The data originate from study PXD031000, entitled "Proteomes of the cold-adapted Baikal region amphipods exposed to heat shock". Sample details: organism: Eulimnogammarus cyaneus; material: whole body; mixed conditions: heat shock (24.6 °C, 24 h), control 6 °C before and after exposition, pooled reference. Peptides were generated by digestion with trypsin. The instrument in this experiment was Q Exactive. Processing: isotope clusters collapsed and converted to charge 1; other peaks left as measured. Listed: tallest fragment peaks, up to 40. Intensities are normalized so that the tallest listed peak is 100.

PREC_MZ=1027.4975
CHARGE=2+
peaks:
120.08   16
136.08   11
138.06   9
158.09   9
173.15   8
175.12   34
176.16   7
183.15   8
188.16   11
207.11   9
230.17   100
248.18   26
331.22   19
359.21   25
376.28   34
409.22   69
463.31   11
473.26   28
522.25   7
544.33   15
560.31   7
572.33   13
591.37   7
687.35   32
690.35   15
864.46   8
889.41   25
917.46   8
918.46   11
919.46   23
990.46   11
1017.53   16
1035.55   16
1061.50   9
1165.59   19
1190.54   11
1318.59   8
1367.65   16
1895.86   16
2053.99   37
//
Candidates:
1) [+229.1629]-ENVDSDTAEQVIDSFR | 0.99
Elemental formula: C83[13C]4H137N22[15N]O34 | Calculated monoisotopic mass: 2052.9803 Da | Precursor error: +0.1 ppm | Intensity explained: 66% | Bond coverage: 11 of 15 | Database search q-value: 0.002 | Measured neutral mass: 2052.980 Da
Fragment assignments:
- 230.17: whole tag
- 409.22: y3
- 2053.99: precursor
- 175.12: y1
- 687.35: b4
- 473.26: b2
- 889.41: b6
- 359.21: b1
- 1165.59: y10
- 331.22: a1
- 120.08: imm F
- 1367.65: y12
- 544.33: a3
- 572.33: b3
- 1190.54: b9
- 990.46: b7
- 158.09: y1-NH3
- 1061.50: b8
- 1318.59: b10
- 864.46: y7